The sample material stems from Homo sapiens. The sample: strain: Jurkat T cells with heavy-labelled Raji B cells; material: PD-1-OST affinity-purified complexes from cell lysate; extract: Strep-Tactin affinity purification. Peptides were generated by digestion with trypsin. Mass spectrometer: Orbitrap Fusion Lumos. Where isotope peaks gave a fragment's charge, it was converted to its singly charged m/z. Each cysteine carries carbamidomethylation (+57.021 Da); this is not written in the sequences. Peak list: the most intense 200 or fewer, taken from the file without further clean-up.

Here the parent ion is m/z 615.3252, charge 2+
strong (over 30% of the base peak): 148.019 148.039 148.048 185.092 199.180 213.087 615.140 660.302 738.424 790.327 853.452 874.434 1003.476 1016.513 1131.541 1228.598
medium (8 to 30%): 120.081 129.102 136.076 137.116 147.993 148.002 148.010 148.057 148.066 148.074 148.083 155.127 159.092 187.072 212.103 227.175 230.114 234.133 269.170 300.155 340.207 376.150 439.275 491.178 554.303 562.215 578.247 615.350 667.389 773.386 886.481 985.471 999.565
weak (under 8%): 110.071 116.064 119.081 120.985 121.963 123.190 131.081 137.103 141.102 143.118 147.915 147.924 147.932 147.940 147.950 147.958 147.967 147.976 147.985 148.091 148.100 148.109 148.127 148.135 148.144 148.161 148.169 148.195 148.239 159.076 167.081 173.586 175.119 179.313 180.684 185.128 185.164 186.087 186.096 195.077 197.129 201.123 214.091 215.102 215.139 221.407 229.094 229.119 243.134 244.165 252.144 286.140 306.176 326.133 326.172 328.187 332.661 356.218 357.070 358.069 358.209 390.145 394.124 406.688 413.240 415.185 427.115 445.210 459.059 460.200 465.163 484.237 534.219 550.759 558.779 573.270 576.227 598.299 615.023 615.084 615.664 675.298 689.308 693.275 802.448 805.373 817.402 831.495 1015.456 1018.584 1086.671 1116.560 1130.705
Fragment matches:
185.128	y1
199.180	a2
227.175	b2
356.218	b3
445.210	y3
558.779	y9^2
573.270	y4
660.302	y5
773.386	y6
874.434	y7
985.471	y8-H2O
1003.476	y8
1116.560	y9
Proposed peptide: LLETLSQMER(+10)
Certainty: 99%
Alternative assignments: none found
Modifications: a heavy SILAC label on R10
Precursor error: -0.2 ppm
Bond coverage: 8 of 9
Source protein: Two pore channel protein 1 (TPCN1, Q9ULQ1)
Protein positions: 740-749
Organism: Homo sapiens
Measured neutral mass: 1228.636 Da